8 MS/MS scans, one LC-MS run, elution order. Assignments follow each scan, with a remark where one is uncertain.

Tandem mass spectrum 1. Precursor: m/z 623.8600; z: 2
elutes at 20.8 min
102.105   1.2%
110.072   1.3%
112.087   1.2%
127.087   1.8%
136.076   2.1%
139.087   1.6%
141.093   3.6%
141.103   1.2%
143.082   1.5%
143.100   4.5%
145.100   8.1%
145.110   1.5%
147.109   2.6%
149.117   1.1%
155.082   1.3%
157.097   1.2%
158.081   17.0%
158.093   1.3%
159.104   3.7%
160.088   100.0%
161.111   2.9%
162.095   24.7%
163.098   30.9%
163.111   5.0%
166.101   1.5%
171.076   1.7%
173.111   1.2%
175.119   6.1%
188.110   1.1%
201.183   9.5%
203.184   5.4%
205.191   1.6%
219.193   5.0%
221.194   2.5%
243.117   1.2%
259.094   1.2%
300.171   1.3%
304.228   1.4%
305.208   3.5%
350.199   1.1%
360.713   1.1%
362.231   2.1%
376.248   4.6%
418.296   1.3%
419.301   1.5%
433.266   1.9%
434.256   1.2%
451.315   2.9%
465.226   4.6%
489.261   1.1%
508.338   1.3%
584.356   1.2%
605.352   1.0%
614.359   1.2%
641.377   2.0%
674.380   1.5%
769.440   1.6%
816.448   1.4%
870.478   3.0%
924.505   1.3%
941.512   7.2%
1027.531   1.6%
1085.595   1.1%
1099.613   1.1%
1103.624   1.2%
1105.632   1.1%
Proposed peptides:
1. (itraq8)-ATQGPGLAAR picked at isotope +1	0.80
Measured neutral mass: 1245.705 Da (M+1 peak)
What each peak is: y1 = 175.12 | b1 = 376.25 | y9 = 870.48 | y7 = 641.38 | y8 = 769.44 | b6 = 816.45 | y3-NH3 = 300.17 | y1-NH3 = 158.09 | precursor-H2O(2+) = 614.36 | y6 = 584.36 | immonium R-NH3 = 112.09 | b3 = 605.35

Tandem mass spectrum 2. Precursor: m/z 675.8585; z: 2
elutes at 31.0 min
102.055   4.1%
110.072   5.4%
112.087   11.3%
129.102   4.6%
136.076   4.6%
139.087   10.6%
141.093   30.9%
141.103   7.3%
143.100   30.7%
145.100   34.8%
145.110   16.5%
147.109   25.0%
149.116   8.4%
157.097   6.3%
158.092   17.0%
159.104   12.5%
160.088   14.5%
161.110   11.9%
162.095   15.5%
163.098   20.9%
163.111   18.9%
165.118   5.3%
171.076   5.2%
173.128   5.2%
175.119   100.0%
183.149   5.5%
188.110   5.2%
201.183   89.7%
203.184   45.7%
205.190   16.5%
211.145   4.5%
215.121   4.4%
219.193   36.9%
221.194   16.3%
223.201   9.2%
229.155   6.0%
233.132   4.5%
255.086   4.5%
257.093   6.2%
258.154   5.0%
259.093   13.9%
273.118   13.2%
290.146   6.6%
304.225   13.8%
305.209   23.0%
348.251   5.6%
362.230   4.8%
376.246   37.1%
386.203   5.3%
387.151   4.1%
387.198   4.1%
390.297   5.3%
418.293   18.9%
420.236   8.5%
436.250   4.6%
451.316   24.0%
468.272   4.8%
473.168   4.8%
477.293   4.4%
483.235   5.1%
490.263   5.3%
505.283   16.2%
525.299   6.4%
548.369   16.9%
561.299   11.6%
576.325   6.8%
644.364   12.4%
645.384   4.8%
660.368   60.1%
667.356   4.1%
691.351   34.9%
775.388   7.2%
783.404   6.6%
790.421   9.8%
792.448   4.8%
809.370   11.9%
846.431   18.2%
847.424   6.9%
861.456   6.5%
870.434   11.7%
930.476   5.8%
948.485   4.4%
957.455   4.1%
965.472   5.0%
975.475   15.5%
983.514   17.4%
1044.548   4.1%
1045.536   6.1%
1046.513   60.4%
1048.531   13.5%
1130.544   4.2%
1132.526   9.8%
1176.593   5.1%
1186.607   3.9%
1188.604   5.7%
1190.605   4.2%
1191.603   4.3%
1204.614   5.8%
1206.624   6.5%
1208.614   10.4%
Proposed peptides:
1. (itraq8)-AEADVASLN(deam)R	0.99
Precursor mass error: -5.1 ppm
Measured neutral mass: 1349.702 Da
What each peak is: y1 = 175.12 | y6 = 660.37 | b1 = 376.25 | b4 = 691.35 | whole tag = 305.21 | y8 = 846.43 | y1-NH3 = 158.09 | b2 = 505.28 | y9 = 975.48 | y2-NH3 = 273.12 | y5 = 561.30 | immonium R-NH3 = 112.09 | b5 = 790.42 | y7 = 775.39 | b3 = 576.33 | y2 = 290.15 | b6 = 861.46 | b7-H2O = 930.48 | a1 = 348.25 | y4 = 490.26 | y3-NH3 = 386.20 | b9 = 1176.59 | b7 = 948.49 | a2 = 477.29 | immonium E = 102.06 | precursor-NH3(2+) = 667.36 | y9-H2O = 957.46

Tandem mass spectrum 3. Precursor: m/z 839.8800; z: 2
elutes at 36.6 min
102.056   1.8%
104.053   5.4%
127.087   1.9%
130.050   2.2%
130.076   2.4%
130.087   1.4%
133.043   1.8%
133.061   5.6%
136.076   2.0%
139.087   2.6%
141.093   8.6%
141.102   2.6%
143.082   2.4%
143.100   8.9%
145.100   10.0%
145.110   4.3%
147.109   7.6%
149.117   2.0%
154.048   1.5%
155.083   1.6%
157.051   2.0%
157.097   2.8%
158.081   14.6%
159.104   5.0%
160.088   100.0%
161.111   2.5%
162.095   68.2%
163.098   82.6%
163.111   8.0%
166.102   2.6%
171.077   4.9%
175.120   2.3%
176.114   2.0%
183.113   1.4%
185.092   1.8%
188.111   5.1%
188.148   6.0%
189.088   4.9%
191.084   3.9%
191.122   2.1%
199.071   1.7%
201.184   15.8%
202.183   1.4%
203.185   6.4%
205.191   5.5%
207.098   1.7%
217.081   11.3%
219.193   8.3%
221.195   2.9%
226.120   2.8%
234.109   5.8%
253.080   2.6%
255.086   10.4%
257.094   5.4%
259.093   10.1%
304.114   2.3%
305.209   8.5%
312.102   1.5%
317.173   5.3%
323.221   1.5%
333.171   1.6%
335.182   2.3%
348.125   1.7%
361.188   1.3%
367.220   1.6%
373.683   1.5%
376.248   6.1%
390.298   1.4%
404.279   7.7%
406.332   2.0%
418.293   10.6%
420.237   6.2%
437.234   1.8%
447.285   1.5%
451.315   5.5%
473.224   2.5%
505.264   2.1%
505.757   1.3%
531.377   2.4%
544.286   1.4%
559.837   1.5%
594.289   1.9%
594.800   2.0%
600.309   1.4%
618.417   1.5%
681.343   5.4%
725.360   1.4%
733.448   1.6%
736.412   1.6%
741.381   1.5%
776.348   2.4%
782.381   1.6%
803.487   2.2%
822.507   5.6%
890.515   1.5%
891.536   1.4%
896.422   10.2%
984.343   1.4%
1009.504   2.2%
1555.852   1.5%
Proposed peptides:
1. (itraq8)-DSSSTNLESMDTS picked at isotope +1	0.55
Measured neutral mass: 1677.745 Da (M+1 peak)
What each peak is: b6 = 896.42 | whole tag = 305.21 | b1 = 420.24 | b4 = 681.34 | immonium M = 104.05 | y2-H2O = 189.09 | y3-H2O = 304.11 | b7 = 1009.50 | immonium E = 102.06 | y2 = 207.10 | b5 = 782.38

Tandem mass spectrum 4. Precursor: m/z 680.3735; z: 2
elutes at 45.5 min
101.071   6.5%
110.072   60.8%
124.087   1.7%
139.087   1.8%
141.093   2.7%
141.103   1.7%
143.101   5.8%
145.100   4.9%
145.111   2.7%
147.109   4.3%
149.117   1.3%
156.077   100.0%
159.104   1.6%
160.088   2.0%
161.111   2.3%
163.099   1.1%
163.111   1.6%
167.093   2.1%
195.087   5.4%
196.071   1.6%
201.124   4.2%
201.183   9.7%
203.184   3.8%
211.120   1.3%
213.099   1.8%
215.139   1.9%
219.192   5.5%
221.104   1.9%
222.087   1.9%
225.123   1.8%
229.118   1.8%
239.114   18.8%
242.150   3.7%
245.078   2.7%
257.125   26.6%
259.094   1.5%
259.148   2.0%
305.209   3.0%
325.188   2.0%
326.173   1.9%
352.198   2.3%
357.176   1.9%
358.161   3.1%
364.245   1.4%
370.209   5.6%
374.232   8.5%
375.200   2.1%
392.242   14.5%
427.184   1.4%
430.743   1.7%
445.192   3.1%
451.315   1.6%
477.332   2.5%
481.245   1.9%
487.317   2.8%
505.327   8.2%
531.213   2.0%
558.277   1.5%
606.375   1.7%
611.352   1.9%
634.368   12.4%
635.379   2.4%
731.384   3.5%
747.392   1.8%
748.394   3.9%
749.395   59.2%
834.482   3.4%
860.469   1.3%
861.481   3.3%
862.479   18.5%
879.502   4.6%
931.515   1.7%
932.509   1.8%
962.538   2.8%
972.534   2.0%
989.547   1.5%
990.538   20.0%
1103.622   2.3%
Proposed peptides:
1. (itraq8)-SLEDLQLTH	0.99
Precursor mass error: -1.8 ppm
Species: Homo sapiens
Measured neutral mass: 1358.732 Da
What each peak is: y1 = 156.08 | immonium H = 110.07 | b4 = 749.40 | y2 = 257.13 | b6 = 990.54 | y2-H2O = 239.11 | b5 = 862.48 | b1 = 392.24 | b3 = 634.37 | b2 = 505.33 | immonium Q = 101.07 | y3 = 370.21 | internal-DL-CO = 201.12 | internal-LQ = 242.15 | b4-H2O = 731.38 | a5 = 834.48 | internal-LED = 358.16 | whole tag = 305.21 | a6 = 962.54 | b2-H2O = 487.32 | internal-ED = 245.08 | a2 = 477.33 | b7 = 1103.62 | y3-H2O = 352.20 | b6-H2O = 972.53 | y5 = 611.35 | internal-LT = 215.14 | y4-NH3 = 481.25 | internal-DLQ = 357.18 | internal-DL = 229.12 | a3 = 606.38 | a1 = 364.25

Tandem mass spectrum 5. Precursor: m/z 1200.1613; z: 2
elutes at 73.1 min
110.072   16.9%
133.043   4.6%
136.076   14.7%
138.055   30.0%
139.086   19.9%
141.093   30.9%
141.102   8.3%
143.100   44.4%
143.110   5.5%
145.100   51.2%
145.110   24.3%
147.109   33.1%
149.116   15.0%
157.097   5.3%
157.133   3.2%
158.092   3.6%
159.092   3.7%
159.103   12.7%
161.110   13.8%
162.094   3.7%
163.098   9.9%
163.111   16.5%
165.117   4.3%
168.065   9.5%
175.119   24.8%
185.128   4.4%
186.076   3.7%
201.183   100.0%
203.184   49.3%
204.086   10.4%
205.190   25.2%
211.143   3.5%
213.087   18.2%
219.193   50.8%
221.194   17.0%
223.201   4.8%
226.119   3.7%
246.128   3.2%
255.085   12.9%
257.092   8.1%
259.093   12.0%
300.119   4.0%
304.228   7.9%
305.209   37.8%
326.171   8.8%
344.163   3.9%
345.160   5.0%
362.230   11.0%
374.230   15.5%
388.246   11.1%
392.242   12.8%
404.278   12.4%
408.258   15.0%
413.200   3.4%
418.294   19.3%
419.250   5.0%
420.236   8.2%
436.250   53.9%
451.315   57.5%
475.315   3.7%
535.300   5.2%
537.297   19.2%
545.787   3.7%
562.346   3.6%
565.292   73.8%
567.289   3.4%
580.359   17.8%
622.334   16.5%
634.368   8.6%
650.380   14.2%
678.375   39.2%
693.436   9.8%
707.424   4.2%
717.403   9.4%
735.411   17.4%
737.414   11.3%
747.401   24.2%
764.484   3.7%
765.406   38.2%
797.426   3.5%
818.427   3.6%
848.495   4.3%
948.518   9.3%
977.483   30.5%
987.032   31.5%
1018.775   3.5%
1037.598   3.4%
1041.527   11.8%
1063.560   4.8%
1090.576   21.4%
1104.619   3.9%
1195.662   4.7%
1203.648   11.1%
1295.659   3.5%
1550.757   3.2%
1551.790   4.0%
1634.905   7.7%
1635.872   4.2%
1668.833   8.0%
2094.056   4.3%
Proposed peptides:
1. (itraq8)-MELSPDLISAC(cam)LALEK(itraq8) picked at isotope +1	0.99
Species: Homo sapiens
Measured neutral mass: 2398.308 Da (M+1 peak)
What each peak is: b2 = 565.29 | y1 = 451.32 | b1 = 436.25 | b3 = 678.38 | b4 = 765.41 | whole tag = 305.21 | b6 = 977.48 | b4-H2O = 747.40 | b7 = 1090.58 | a2 = 537.30 | y2 = 580.36 | a1 = 408.26 | a3 = 650.38 | a4 = 737.41 | b8 = 1203.65 | y3 = 693.44 | internal-PDL = 326.17 | y8 = 1195.66 | immonium C(cam) = 133.04 | internal-SPD = 300.12 | y4 = 764.48 | y2-H2O = 562.35 | y6 = 1037.60 | internal-LSPD = 413.20

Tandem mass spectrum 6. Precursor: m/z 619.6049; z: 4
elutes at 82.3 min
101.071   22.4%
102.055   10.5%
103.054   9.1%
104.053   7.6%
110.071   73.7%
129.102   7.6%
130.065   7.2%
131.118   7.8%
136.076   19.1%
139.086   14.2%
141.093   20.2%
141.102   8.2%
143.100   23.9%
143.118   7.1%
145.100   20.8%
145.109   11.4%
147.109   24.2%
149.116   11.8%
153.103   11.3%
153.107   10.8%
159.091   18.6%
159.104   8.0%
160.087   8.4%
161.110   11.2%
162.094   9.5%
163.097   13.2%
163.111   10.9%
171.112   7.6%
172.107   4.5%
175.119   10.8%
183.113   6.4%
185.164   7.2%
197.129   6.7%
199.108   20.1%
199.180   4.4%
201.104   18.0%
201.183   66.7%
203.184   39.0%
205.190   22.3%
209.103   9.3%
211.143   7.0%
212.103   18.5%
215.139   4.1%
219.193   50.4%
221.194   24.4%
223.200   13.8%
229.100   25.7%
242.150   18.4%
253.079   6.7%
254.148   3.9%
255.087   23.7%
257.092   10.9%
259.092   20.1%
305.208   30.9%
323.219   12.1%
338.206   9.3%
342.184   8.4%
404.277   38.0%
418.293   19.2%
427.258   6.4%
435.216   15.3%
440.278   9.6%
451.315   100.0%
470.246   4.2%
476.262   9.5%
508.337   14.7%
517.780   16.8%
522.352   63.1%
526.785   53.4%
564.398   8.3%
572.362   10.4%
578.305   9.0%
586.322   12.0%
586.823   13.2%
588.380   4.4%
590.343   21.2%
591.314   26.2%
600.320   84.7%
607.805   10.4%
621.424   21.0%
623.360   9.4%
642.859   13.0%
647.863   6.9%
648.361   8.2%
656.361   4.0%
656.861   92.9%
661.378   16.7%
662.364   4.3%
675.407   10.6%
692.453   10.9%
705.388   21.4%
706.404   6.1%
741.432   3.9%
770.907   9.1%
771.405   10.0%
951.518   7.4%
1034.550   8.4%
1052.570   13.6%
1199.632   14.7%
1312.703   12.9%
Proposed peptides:
1. (itraq8)-RVDFETFLPMLQAVAK(itraq8) picked at isotope +2	0.80
2. (itraq8)-RVDFETFLPMLQ(deam)AVAK(itraq8) picked at isotope +1	0.20
A deamidated peptide is hard to tell from a heavier isotope of the unmodified one.
Species: Homo sapiens
Measured neutral mass: 2474.390 Da (M+2 peak)
What each peak is under the best match: y1 = 451.32 | b8(2+) = 656.86 | b7(2+) = 600.32 | y2 = 522.35 | b6(2+) = 526.79 | b7-H2O(2+) = 591.31 | immonium Q = 101.07 | b9(2+) = 705.39 | y3 = 621.42 | internal-AVA = 242.15 | b6-H2O(2+) = 517.78 | b7 = 1199.63 | b6 = 1052.57 | y4 = 692.45 | b3 = 675.41 | immonium E = 102.06 | b10(2+)+i = 771.41 | b5(2+) = 476.26 | b3(2+) = 338.21 | b10(2+) = 770.91 | b6-H2O = 1034.55 | internal-LPM = 342.18 | immonium M = 104.05 | b5 = 951.52

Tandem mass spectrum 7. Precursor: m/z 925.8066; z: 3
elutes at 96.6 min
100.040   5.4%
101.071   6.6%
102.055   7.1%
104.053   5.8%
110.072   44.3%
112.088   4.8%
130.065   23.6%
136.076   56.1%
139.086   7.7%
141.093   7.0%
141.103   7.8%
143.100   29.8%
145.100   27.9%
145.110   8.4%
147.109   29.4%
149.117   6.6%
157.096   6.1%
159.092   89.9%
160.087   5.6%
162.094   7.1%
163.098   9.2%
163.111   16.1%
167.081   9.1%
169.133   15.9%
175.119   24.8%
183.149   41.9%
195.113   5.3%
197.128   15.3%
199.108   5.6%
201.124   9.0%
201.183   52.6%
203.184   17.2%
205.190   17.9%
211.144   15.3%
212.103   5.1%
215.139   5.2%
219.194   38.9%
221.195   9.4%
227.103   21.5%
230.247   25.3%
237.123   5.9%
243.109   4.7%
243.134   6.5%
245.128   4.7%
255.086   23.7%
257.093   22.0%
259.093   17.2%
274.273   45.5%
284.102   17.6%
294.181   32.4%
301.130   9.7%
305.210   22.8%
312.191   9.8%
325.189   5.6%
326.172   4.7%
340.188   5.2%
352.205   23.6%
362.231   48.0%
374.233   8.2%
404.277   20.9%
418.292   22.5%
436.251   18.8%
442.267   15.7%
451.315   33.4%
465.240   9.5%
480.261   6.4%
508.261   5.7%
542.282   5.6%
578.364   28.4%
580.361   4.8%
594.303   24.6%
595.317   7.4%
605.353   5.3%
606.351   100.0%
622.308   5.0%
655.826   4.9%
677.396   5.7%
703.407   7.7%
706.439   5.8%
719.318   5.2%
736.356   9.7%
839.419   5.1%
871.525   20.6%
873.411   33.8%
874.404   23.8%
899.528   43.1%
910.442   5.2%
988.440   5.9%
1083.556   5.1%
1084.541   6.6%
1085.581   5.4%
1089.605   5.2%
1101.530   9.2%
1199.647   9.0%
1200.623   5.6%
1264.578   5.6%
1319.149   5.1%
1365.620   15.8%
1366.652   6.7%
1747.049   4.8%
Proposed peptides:
1. (itraq8)-GPFPPVWNPITYLDHNNFWR picked at isotope +1	0.98
Species: Homo sapiens
Measured neutral mass: 2774.398 Da (M+1 peak)
What each peak is: b3 = 606.35 | immonium W = 159.09 | immonium Y = 136.08 | b1 = 362.23 | immonium H = 110.07 | b6 = 899.53 | y6 = 873.41 | internal-PPV = 294.18 | a3 = 578.36 | y1 = 175.12 | internal-PPVWN = 594.30 | whole tag = 305.21 | y10 = 1365.62 | internal-PIT = 312.19 | y5 = 736.36 | y8 = 1101.53 | b8 = 1199.65 | b4 = 703.41 | internal-PPVW = 480.26 | y7 = 988.44 | y3 = 508.26 | internal-NPI = 325.19 | y9 = 1264.58 | y5-NH3 = 719.32 | y4 = 622.31 | immonium R-NH3 = 112.09

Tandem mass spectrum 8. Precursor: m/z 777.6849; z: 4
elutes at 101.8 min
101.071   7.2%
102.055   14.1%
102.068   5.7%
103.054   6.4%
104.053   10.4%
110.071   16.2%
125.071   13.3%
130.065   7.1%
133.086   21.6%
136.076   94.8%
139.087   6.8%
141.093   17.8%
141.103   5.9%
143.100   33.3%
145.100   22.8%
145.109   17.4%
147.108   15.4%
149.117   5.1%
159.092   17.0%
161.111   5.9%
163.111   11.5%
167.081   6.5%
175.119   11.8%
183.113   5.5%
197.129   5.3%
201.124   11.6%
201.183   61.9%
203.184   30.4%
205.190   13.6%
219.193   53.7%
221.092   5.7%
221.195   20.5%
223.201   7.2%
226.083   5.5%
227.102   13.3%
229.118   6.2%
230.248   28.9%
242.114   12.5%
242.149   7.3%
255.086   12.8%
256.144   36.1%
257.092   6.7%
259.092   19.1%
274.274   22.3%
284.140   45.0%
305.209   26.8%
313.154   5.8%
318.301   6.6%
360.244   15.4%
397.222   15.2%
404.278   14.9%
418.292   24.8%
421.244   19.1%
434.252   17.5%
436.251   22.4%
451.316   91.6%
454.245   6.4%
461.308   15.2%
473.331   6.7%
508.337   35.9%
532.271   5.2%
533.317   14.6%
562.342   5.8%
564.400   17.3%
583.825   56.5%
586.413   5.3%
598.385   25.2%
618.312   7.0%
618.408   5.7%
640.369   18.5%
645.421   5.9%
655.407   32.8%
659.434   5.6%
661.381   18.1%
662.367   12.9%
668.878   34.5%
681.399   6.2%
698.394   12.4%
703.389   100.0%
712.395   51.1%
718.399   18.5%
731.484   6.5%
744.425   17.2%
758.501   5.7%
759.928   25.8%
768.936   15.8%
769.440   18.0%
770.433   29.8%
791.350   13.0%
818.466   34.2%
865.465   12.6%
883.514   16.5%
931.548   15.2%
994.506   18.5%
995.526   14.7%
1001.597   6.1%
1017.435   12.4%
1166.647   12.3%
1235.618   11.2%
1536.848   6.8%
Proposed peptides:
1. (itraq8)-RPGEPPLDLGSIPWLGYALDFGK(itraq8) picked at isotope +1	0.99
Species: Homo sapiens
Measured neutral mass: 3106.710 Da (M+1 peak)
What each peak is: b11-H2O(2+) = 703.39 | immonium Y = 136.08 | y1 = 451.32 | b8(2+) = 583.83 | b11(2+) = 712.40 | y2 = 508.34 | b10(2+) = 668.88 | y3 = 655.41 | y4 = 770.43 | whole tag = 305.21 | b12-H2O(2+) = 759.93 | b5(2+) = 421.24 | b9(2+) = 640.37 | b12(2+)+i = 769.44 | b4 = 744.43 | immonium W = 159.09 | y5 = 883.51 | b12(2+) = 768.94 | b1 = 461.31 | internal-IPW = 397.22 | immonium E = 102.06 | b8 = 1166.65 | b12 = 1536.85 | internal-PWLG = 454.25

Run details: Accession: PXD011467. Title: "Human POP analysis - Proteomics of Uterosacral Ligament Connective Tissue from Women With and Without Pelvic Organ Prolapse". Organism: Homo sapiens. The study looks for proteins that differ in uterosacral ligament connective tissue between women with pelvic organ prolapse and control women. Tissue from four prolapse patients and four controls was labelled with iTRAQ, and the labelled samples were pooled and analysed together; candidates were checked by western blot. Recorded for this sample: material: uterosacral ligament connective tissue. Digestion was done with trypsin. Data were collected on Q Exactive.